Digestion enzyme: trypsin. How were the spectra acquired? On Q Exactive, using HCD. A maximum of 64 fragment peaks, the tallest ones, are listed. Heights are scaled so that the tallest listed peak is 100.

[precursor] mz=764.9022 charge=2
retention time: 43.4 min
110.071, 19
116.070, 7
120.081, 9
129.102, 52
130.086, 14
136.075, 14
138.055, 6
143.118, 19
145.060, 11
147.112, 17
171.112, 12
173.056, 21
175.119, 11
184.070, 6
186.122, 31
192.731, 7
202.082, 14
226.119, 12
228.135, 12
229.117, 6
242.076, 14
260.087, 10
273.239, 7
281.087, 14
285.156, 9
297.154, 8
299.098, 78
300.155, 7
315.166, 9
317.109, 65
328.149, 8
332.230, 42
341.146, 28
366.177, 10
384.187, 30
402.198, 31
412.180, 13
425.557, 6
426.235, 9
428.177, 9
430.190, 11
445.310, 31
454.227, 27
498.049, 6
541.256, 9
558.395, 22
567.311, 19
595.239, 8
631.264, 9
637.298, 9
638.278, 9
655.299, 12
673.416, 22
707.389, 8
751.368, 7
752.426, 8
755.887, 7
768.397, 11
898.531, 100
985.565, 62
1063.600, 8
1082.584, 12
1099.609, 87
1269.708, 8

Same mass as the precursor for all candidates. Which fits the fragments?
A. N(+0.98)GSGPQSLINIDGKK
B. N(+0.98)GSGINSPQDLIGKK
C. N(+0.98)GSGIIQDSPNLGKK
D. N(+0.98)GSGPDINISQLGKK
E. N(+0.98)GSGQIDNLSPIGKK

B, i.e. N(+0.98)GSGINSPQDLIGKK. Ion matches (b and y): 7 for A, 15 for B, 10 for C, 8 for D and 8 for E.

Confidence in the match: 99%
What each peak is:
m/z 129.10: y1-H2O
m/z 130.09: y1-NH3
m/z 143.12: GI-CO internal
m/z 145.06: a2
m/z 147.11: y1
m/z 171.11: GI internal
m/z 173.06: b2
m/z 184.07: NS-H2O internal
m/z 186.12: GK internal
m/z 202.08: NS internal
m/z 226.12: PQ internal
m/z 228.14: IN internal
m/z 229.12: DL internal
m/z 242.08: b3-H2O
m/z 260.09: b3
m/z 285.16: GIN internal
m/z 297.15: INS-H2O internal
m/z 299.10: b4-H2O
m/z 315.17: INS internal
m/z 317.11: b4
m/z 332.23: y3
m/z 341.15: PQD internal
m/z 402.20: a5
m/z 412.18: b5-H2O
m/z 428.18: SPQD internal
m/z 430.19: b5
m/z 445.31: y4
m/z 454.23: PQDL internal
m/z 558.40: y5
m/z 567.31: PQDLI internal
m/z 631.26: b7
m/z 673.42: y6
m/z 707.39: y14^2
m/z 755.89: precursor-H2O^2
m/z 898.53: y8
m/z 985.57: y9
m/z 1082.58: y10-NH3
m/z 1099.61: y10
m/z 1269.71: y12